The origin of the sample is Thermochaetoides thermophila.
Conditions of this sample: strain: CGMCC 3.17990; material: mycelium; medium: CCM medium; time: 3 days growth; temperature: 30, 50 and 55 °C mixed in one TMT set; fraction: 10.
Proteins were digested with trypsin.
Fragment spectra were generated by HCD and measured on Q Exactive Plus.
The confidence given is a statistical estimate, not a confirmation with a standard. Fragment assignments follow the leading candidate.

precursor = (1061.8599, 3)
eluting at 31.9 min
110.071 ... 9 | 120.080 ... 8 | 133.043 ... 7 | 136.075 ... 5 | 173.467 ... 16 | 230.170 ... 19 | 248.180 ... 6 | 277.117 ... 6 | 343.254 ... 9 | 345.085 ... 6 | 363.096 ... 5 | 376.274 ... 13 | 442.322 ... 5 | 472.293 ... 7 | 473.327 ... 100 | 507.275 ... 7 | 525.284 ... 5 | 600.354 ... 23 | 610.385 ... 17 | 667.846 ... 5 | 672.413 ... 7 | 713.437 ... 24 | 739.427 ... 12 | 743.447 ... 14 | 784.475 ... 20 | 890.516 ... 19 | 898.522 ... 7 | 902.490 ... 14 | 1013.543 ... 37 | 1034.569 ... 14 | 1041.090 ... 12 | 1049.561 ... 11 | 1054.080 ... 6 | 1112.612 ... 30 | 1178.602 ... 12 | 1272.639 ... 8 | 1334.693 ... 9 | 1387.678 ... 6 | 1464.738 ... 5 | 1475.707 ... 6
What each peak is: y1 +K(+229.16) (376.274) | y2 +P (473.327) | y3 +H (610.385) | y4 +E (739.427) | y5 +Y (902.490) | y6 +F (1049.561) | y6^2 (525.284) | y7 +E (1178.602) | y9 +GV (1334.693) | y9^2 (667.846) | b1 +(+229.16)-L (343.254) | b2 +E (472.293) | b3 +Q (600.354) | b4 +I (713.437) | b5 +A (784.475) | b6 +N (898.522) | b7 +D (1013.543) | b8 +V (1112.612) | b9 +C(+57.02) (1272.639) | b10 +N(+0.98) (1387.678) | FE internal (277.117) | C(+57.02)N(+0.98)S-18 internal (345.085) | C(+57.02)N(+0.98)S internal (363.096) | imm. H (110.071) | imm. F (120.080) | imm. C(cam) (133.043) | imm. Y (136.075) | whole tag (230.170)
Candidates, best first:
- (+229.16)-LEQIANDVC(+57.02)N(+0.98)SVFEGVEFYEHPK(+229.16): 0.90
PTMs: a TMT 6/10/11-plex tag on the N-terminus, carbamidomethylation on C9, deamidation on N10 and a TMT 6/10/11-plex tag on K23
Molecular formula: C137[13C]8H217N31[15N]2O45S
Mass error: -1.8 ppm
Backbone bonds with an ion: 18 of 22
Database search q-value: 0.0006
Species: Chaetomium thermophilum
Measured neutral mass: 3182.558 Da